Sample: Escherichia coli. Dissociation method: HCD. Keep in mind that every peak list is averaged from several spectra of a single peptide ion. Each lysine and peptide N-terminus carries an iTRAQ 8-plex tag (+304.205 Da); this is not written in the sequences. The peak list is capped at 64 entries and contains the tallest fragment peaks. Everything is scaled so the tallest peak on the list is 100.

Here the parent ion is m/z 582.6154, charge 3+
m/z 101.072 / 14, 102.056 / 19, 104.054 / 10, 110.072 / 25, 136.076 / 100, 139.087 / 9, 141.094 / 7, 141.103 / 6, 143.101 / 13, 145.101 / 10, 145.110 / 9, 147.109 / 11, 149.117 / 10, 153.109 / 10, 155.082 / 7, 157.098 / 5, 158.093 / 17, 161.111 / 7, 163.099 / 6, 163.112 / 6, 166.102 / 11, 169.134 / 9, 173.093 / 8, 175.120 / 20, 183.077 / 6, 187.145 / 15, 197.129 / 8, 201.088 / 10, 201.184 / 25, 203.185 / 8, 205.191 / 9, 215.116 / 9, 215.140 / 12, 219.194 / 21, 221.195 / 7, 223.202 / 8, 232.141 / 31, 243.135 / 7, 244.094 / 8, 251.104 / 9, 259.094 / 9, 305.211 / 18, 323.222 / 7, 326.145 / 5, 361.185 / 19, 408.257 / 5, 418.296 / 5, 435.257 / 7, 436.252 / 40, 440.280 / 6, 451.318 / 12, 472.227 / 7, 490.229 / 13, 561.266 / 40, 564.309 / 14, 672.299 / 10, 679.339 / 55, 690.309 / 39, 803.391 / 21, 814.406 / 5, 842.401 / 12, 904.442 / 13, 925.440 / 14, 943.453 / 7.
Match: MQDYTLEAEEGR
Chance of being right: 0.99
Formula: C66[13C]7H116N19[15N]O27S
Monoisotopic mass: 1744.8245 Da
Order not shown by the fragments: none
Matched peaks: 136.076 [immonium Y], 679.339 [b3+], 561.266 [y5+], 436.252 [b1+], 690.309 [y6+], 232.141 [y2+], 803.391 [y7+], 175.120 [y1+], 361.185 [y3+], 102.056 [immonium E], 305.211 [cleaved tag], 158.093 [y1-NH3+], 187.145 [int TL-CO], 925.440 [b5-H2O+], 564.309 [b2+], 101.072 [immonium Q], 490.229 [y4+], 904.442 [y8+], 215.140 [int TL], 842.401 [b4+], 201.088 [int EA], 104.054 [immonium M], 672.299 [y6-H2O+], 259.094 [int EE], 215.116 [y2-NH3+], 173.093 [int EA-CO], 244.094 [int QD], 197.129 [int TL-H2O], 943.453 [b5+], 243.135 [int LE], 183.077 [int EA-H2O], 408.257 [a1+], 814.406 [a4+]